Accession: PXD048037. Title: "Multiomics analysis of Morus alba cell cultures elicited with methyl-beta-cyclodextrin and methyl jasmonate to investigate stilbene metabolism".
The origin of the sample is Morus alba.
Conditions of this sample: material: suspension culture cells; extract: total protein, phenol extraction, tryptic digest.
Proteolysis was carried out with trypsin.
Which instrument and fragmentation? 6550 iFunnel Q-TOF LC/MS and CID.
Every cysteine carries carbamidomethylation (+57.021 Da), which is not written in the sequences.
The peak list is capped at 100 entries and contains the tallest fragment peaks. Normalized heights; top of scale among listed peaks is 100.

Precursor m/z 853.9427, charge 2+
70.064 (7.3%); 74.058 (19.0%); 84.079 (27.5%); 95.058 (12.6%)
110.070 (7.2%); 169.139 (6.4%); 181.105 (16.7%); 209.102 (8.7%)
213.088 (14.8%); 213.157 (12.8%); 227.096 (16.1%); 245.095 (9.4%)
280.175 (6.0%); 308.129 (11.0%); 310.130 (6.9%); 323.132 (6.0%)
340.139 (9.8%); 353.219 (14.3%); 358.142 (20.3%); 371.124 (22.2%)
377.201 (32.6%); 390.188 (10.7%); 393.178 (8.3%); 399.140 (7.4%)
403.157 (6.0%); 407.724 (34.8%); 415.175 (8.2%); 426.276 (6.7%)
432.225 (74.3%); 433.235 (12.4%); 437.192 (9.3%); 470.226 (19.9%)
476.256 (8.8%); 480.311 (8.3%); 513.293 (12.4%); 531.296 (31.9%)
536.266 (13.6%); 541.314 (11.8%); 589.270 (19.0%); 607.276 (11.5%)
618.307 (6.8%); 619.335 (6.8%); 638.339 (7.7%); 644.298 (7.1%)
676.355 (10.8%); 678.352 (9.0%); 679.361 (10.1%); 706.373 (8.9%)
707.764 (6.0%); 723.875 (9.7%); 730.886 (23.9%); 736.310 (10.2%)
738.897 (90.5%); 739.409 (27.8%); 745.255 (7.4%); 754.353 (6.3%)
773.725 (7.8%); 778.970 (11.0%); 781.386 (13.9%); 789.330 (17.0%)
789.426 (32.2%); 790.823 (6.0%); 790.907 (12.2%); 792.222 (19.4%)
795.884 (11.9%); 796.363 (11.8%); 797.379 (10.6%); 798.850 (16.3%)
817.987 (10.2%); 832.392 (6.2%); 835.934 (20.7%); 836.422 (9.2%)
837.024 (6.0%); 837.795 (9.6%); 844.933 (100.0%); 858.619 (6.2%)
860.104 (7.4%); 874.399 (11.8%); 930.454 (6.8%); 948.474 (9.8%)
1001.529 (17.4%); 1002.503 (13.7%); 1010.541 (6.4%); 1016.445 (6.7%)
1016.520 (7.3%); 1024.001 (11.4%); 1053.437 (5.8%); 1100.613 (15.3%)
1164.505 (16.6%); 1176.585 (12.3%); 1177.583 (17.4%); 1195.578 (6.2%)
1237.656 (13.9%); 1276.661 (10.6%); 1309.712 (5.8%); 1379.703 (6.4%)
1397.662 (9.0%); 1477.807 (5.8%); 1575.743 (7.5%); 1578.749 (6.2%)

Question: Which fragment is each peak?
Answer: Imm-P at 70.06, Imm-H at 110.07, b2-18 at 213.09, y4 at 432.23, b5 at 470.23, y5 at 531.30, b6-18 at 589.27, b6 at 607.28, y11^2+ at 619.34, b12^2+ at 638.34, b14-18^2+ at 706.37, y14^2+ at 738.90, y15^2+ at 789.43, precursor-18^2+ at 844.93, b9-18 at 930.45, b9 at 948.47, y9 at 1001.53, y10 at 1100.61, b11 at 1176.59, b11 M+1 at 1177.58, y11 at 1237.66

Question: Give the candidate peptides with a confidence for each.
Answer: ETPAAHVIELDVPGMK - 99%

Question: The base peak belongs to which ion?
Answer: m/z 844.933, ion precursor-18^2+, the whole peptide after loss of water.